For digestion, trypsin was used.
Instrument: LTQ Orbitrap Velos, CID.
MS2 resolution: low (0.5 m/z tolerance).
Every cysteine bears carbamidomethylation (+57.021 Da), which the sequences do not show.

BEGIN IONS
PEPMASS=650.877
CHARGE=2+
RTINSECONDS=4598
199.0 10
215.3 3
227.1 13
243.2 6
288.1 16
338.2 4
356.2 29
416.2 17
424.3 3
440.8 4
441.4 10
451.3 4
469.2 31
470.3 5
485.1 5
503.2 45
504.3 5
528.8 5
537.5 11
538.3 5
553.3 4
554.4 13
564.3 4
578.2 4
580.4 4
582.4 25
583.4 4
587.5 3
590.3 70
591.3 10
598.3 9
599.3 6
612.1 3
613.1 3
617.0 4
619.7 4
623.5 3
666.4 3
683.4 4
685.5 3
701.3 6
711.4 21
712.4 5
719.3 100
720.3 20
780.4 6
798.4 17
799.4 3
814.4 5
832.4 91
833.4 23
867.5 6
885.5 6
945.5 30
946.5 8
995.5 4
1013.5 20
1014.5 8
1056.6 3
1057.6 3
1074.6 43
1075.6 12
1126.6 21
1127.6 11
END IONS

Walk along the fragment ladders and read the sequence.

The precursor ion at m/z 650.877 carries charge 2+, so its neutral mass is 1299.739 Da.

y series, reading in from the C-terminus, initial value water plus a proton (19.018):
y2 288.1: +269.1 = a gap, perhaps L/I + R
y3 416.2: +128.1 = K/Q
y4 503.2: +87.0 = S
y5 590.3: +87.1 = S
y6 719.3: +129.0 = E
y7 832.4: +113.1 = L/I
y8 945.5: +113.1 = L/I
y9 1074.6: +129.1 = E
From the last y ion up to MH+: 226.1 = a gap, perhaps E + P, or L/I + L/I

b ions in order from the N-terminus, measured from a proton (1.007):
b2 227.1: +226.1 = a gap, perhaps E + P, or L/I + L/I
b3 356.2: +129.1 = E
b4 469.2: +113.0 = L/I
b5 582.4: +113.2 = L/I
b6 711.4: +129.0 = E
b7 798.4: +87.0 = S
b8 885.5: +87.1 = S
b9 1013.5: +128.0 = K/Q
b10 1126.6: +113.1 = L/I
Delta mass, final b ion to full peptide (MH+ minus water): 156.1 = R

Together the steps give (226.1 Da)ELLESS(K/Q)LR, with each open stretch written as its mass. Mass does not tell L from I, so L stands for either.

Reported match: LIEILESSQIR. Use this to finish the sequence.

The gap of 226.1 is LI, calculated 226.168.
Its calculated mass is 1299.740 Da, and the precursor gives 1299.739.

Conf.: 0.99
Fragment matches:
* 199.0 = a(2)+
* 227.1 = b(2)+
* 288.1 = y(2)+
* 338.2 = b(3)-H2O+
* 356.2 = b(3)+
* 416.2 = y(3)+
* 441.4 = a(4)+
* 451.3 = b(4)-H2O+
* 469.2 = b(4)+
* 470.3 = b(4)+ iso1
* 503.2 = y(4)+
* 504.3 = y(4)+ iso1
* 554.4 = a(5)+
* 564.3 = b(5)-H2O+
* 582.4 = b(5)+
* 583.4 = b(5)+ iso1
* 590.3 = y(5)+
* 591.3 = y(5)+ iso1
* 683.4 = a(6)+
* 701.3 = y(6)-H2O+
* 711.4 = b(6)+
* 712.4 = b(6)+ iso1
* 719.3 = y(6)+
* 720.3 = y(6)+ iso1
* 780.4 = b(7)-H2O+
* 798.4 = b(7)+
* 799.4 = b(7)+ iso1
* 814.4 = y(7)-H2O+
* 832.4 = y(7)+
* 833.4 = y(7)+ iso1
* 867.5 = b(8)-H2O+
* 885.5 = b(8)+
* 945.5 = y(8)+
* 946.5 = y(8)+ iso1
* 995.5 = b(9)-H2O+
* 1013.5 = b(9)+
* 1014.5 = b(9)+ iso1
* 1056.6 = y(9)-H2O+
* 1057.6 = y(9)-NH3+
* 1074.6 = y(9)+
* 1075.6 = y(9)+ iso1
* 1126.6 = b(10)+
* 1127.6 = b(10)+ iso1